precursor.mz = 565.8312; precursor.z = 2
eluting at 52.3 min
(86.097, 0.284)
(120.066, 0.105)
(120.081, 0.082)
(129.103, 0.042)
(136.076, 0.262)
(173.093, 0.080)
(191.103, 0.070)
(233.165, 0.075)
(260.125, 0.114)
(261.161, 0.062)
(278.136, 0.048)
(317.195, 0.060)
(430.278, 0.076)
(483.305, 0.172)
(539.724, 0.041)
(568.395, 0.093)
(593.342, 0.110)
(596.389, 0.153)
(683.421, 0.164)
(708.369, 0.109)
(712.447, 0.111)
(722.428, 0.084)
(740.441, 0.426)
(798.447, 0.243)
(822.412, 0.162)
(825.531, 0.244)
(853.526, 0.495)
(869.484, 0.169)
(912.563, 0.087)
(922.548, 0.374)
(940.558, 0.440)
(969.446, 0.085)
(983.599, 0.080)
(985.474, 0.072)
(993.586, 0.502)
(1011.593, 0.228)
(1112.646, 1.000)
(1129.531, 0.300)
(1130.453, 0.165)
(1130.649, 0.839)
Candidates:
- RVVQISGLSAT (confidence 99%)
Elemental formula: C48H87N15O16
Calculated monoisotopic mass: 1129.6455 Da
Mass error: +2.1 ppm
Bonds covered: 7 of 10
Protein's organism: Homo sapiens
Ions assigned: 86.10 = imm(L/I), 120.07 = y1+, 173.09 = y2-H2O+, 191.10 = y2+, 260.13 = y3-H2O+, 278.14 = y3+, 483.31 = b4+, 568.40 = a5+, 596.39 = b5+, 683.42 = b6+, 712.45 = a7+, 722.43 = b7-H2O+, 740.44 = b7+, 825.53 = a8+, 853.53 = b8+, 912.56 = a9+, 922.55 = b9-H2O+, 940.56 = b9+, 983.60 = a10+, 993.59 = b10-H2O+, 1011.59 = b10+, 1130.65 = precursor+
Likely also present: GSYNDYLRAA, 2+, precursor 565.27. Ions: 317.20 = y3+, 430.28 = y4+, 593.34 = y5+, 708.37 = y6+, 822.41 = y7+, 969.45 = b8+, 985.47 = y8+

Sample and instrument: Biological source: Homo sapiens. Enzyme field: none; sample not digested. The mass spectrometer was Orbitrap Fusion.